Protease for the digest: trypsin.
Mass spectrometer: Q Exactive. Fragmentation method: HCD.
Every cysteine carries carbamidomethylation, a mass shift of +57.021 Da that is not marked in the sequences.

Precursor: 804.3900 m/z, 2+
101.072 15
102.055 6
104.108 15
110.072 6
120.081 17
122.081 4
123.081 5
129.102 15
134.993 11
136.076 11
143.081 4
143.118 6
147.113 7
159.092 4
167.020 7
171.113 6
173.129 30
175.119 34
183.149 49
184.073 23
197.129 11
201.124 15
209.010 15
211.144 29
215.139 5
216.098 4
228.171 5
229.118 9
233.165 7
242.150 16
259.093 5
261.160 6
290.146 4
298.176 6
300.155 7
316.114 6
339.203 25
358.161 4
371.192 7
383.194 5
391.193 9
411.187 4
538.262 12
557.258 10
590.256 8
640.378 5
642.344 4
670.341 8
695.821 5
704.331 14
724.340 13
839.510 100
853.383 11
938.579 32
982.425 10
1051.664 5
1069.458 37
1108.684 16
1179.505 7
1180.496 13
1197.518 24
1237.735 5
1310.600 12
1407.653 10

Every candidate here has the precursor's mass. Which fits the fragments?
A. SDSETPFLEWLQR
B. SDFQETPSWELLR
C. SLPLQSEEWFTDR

The answer is C. Compare the matched b and y ions: 1 for A, 1 for B and 14 for C.

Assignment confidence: secure, 99%
Peak labels: immonium Q at 101.072; immonium E at 102.055; immonium F at 120.081; immonium W at 159.092; a2 at 173.129; y1 at 175.119; b2 at 201.124; y2 at 290.146; b3 at 298.176; int(PLQ) at 339.203; y3 at 391.193; y4 at 538.262; y9-H2O++ at 590.256; y11-NH3++ at 695.821; y11++ at 704.331; y5 at 724.340; y6 at 853.383; y7 at 982.425; y8 at 1069.458; y9-H2O at 1179.505; y9-NH3 at 1180.496; y9 at 1197.518; y10 at 1310.600; y11 at 1407.653